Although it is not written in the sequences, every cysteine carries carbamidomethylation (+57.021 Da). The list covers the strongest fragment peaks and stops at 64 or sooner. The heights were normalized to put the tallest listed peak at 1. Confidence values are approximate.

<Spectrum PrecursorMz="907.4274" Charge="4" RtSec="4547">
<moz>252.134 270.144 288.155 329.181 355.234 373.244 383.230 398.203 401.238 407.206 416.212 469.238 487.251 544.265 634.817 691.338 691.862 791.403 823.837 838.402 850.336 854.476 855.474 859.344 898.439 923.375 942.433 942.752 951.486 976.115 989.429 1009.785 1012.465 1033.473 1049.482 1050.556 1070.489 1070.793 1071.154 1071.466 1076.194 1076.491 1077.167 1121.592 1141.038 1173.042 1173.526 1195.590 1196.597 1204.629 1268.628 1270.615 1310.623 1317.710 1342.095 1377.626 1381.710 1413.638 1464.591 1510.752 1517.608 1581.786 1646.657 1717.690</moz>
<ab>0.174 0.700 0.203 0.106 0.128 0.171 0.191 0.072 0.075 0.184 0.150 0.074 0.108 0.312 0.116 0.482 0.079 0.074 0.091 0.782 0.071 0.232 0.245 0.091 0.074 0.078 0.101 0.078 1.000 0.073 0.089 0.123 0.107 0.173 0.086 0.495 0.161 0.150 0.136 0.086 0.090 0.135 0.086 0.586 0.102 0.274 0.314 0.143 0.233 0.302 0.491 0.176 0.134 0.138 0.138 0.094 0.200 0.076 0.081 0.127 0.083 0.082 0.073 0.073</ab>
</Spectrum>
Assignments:
- 270.144: b3-H2O
- 288.155: b3
- 329.181: internal-SIQ
- 373.244: a4
- 383.230: b4-H2O
- 401.238: b4
- 407.206: y3
- 416.212: internal-SSIQ
- 544.265: y4
- 634.817: y10(2+)
- 691.338: y5
- 791.403: y13(2+)
- 838.402: y6
- 942.433: y26(3+)
- 951.486: y7
- 976.115: y27(3+)
- 1009.785: y28(3+)
- 1033.473: y29(3+)
- 1050.556: y8
- 1121.592: y9
- 1141.038: y20-CH4SO(2+)
- 1173.042: y20(2+)
- 1204.629: y10-CH4SO
- 1268.628: y10
- 1317.710: y11-CH4SO
- 1342.095: y24(2+)
- 1377.626: y25(2+)
- 1381.710: y11
- 1510.752: y12
- 1581.786: y13
Putative peptide: ISSIQATTAAGSGHPTSCCSAAEIM[Oxidation]AVLFFHTMR [99%]
Matched intensity: 66%; Backbone bonds with an ion: 20 of 33; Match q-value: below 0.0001; From protein: Transketolase (Tkt, P40142); Species: Mus musculus; Observed mass: 3625.680 Da; Residues the ladder does not order: I1-S3, G11-H14, P15-A21, T32-R34

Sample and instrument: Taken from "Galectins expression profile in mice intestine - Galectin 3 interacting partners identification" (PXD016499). The sample derives from Mus musculus. Sample details: strain: C57BL/6; material: jejunum enterocytes. Enzyme: trypsin. Fragmentation method: HCD.